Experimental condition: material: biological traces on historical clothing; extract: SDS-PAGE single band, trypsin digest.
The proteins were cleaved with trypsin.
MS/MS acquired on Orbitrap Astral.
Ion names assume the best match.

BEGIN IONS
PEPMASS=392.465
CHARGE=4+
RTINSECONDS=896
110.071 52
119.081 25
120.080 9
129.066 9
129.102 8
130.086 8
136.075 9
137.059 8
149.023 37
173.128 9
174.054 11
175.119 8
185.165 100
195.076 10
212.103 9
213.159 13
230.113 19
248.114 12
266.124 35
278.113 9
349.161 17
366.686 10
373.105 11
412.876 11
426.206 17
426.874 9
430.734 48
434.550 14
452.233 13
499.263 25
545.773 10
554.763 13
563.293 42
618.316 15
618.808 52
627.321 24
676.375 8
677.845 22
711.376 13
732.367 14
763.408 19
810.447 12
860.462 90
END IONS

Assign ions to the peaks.
y5 676.38, y6 +S 763.41, y7 +P 860.46, y7^2 430.73, y8^2 +H 499.26, y10^2 +GA 563.29, y11^2 +Q 627.32, y12^2 +T 677.85, y12^3 452.23, b2 +LV 213.16, y1-H2O 129.10, y1-NH3 130.09, y11-H2O^2 618.32, y11-NH3^2 618.81, a2 185.17, internal GA 129.07, internal TQ-H2O 212.10, internal TQ 230.11, internal GAH 266.12, immonium H 110.07, immonium F 120.08

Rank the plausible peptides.
LVTQGAHPSFRPEK
Match probability: 99%

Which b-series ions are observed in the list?
b2.